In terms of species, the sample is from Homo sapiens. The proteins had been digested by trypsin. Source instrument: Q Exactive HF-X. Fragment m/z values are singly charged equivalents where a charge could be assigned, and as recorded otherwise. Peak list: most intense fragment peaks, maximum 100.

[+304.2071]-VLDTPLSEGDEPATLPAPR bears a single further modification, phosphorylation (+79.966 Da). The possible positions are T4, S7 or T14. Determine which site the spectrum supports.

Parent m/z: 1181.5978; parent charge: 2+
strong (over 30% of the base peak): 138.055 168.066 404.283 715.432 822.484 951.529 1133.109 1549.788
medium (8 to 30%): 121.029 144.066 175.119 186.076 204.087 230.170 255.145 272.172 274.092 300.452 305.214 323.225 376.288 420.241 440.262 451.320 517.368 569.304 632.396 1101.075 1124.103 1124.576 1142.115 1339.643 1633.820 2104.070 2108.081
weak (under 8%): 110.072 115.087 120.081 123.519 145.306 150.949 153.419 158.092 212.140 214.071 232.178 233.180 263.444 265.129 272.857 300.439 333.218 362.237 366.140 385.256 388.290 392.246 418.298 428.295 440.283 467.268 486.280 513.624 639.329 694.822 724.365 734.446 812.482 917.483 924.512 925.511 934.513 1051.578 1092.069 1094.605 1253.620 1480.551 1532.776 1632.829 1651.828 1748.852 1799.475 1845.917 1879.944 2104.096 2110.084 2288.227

The site of modification is T4; the peptide is [+304.2071]-VLDT[+79.9663]PLSEGDEPATLPAPR. Evidence: y13 at 1339.643 and y15 at 1549.788. Fits T4. Does not fit S7. Ion(s) y8 at 822.484, y9 at 951.529 and y15 at 1549.788: match for T4, no match for T14.

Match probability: 99%
Identified fragments: b4-H3PO4 (715.43) | y9 (951.53) | b1 (404.28) | y15 (1549.79) | y8 (822.48) | b3 (632.40) | whole tag (305.21) | y4 (440.26) | a1 (376.29) | y1 (175.12) | y2 (272.17) | y2-NH3 (255.15) | b2 (517.37) | y16-H3PO4+i (1633.82) | y13 (1339.64) | y16-H3PO4 (1632.83) | y1-NH3 (158.09) | b5-H3PO4 (812.48)